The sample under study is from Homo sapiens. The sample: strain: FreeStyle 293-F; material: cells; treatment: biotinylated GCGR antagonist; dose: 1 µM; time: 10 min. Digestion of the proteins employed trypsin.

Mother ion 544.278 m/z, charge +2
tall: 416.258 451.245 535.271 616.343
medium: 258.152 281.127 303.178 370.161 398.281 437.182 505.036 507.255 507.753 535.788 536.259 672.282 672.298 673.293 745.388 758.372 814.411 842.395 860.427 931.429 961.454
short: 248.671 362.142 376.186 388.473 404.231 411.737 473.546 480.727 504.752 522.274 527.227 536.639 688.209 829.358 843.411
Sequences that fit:
- E[+57.0215]REAELGAR	55%
- [+57.0215]-EREAELGAR	25%
Precursor neutral mass: 1086.541 Da
What each peak is (best match): 535.271 precursor-H2O 2+ | 416.258 y4 | 616.343 y6 | 451.245 y8 2+ | 303.178 y3 | 745.388 y7 | 672.298 b5 | 842.395 b7 | 814.411 a7